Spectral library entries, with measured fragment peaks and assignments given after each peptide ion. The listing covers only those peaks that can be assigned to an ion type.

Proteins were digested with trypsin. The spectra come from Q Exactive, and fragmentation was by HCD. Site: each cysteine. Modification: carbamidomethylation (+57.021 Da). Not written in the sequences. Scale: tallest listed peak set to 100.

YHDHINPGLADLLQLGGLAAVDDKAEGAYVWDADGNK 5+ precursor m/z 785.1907
299.171, 12.6 (QLG internal) / 300.155, 10.8 (LAD internal) / 301.130, 5.7 (b2) / 315.166, 5.6 (DKA internal) / 318.177, 24.5 (y3)
394.663, 11.3 (y7-NH3 2+) / 433.205, 10.0 (y4) / 454.230, 23.3 (PGLAD internal) / 467.712, 26.7 (b8 2+) / 504.241, 22.7 (y5)
524.255, 16.7 (b9 2+) / 559.769, 8.4 (b10 2+) / 560.275, 11.5 (b10 2+ iso1) / 617.286, 100.0 (b11 2+) / 619.265, 33.1 (y6)
673.828, 49.8 (b12 2+) / 730.372, 28.8 (b13 2+) / 780.338, 24.7 (b6) / 794.396, 37.5 (b14 2+) / 805.345, 63.9 (y7)
879.448, 5.7 (b16 2+) / 904.417, 15.3 (y8) / 907.961, 15.7 (b17 2+) / 908.465, 29.2 (b17 2+ iso1) / 962.438, 18.1 (y18 2+)
997.954, 21.3 (y19 2+) / 1067.475, 14.2 (y9) / 1111.525, 18.7 (y22 2+) / 1112.023, 30.1 (y22 2+ iso1) / 1195.535, 13.9 (y11)
1233.564, 11.5 (b11) / 1395.615, 10.7 (y13)
Probability: 0.99

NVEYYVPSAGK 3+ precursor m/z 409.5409
87.056, 5.4 (a1) / 102.055, 9.0 (imm(E)) / 129.102, 28.2 (y1-H2O) / 130.086, 8.3 (y1-NH3) / 136.076, 100.0 (imm(Y))
147.113, 17.7 (y1) / 157.097, 9.0 (PS-CO internal) / 159.076, 3.6 (SA internal) / 167.081, 11.4 (PS-H2O internal) / 185.092, 15.4 (PS internal)
186.124, 45.5 (a2) / 187.108, 6.3 (y2-NH3) / 197.092, 4.4 (b2-NH3) / 204.134, 34.3 (y2) / 214.119, 63.2 (b2)
230.132, 50.5 (y5 2+) / 238.118, 12.3 (PSA-H2O internal) / 256.129, 10.8 (PSA internal) / 265.118, 10.9 (EY-CO internal) / 275.171, 35.7 (y3)
293.113, 11.4 (EY internal) / 299.139, 4.6 (YY-CO internal) / 313.150, 11.2 (PSAG internal) / 326.135, 3.5 (b3-NH3) / 327.134, 5.3 (YY internal)
343.161, 53.6 (b3) / 344.193, 4.7 (y4-H2O) / 362.203, 40.4 (y4) / 441.245, 11.9 (y5-H2O) / 459.256, 90.1 (y5)
489.197, 3.3 (b4-NH3) / 506.225, 19.9 (b4) / 669.287, 3.6 (b5)
Probability: 0.99

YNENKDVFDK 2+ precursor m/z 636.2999
88.040, 1.8 (imm(D)) / 101.108, 2.3 (imm(K)) / 102.055, 3.3 (imm(E)) / 120.081, 12.2 (imm(F)) / 129.102, 46.4 (y1-H2O)
130.086, 17.8 (y1-NH3) / 136.076, 100.0 (imm(Y)) / 147.113, 29.9 (y1) / 215.103, 2.1 (DV internal) / 216.098, 2.0 (NE-CO internal)
226.082, 1.9 (NE-H2O internal) / 243.145, 2.9 (NK internal) / 244.093, 6.7 (NE internal) / 244.129, 5.2 (y2-H2O) / 250.119, 5.7 (a2)
261.087, 8.2 (b2-NH3) / 262.140, 24.9 (y2) / 278.113, 19.1 (b2) / 358.172, 1.9 (NKD internal) / 407.157, 3.4 (b3)
409.208, 12.8 (y3) / 433.224, 2.0 (y7 2+) / 457.242, 2.3 (NKDV internal) / 488.740, 3.9 (y8-H2O 2+) / 489.234, 2.0 (y8-NH3 2+)
497.745, 2.2 (y8 2+) / 508.277, 8.6 (y4) / 546.254, 2.7 (y9-NH3 2+) / 554.767, 11.7 (y9 2+) / 605.291, 2.3 (y5-H2O)
623.303, 8.4 (y5) / 627.788, 3.3 (parent-NH3 2+) / 628.286, 3.9 (parent-NH3 2+ iso1) / 747.297, 2.3 (b6-NH3) / 751.399, 4.7 (y6)
764.320, 5.2 (b6) / 846.364, 2.1 (b7-NH3) / 863.390, 3.1 (b7) / 865.442, 8.9 (y7) / 976.474, 3.2 (y8-H2O)
994.484, 11.4 (y8) / 1091.505, 2.7 (y9-NH3) / 1108.530, 3.6 (y9)
Probability: 0.99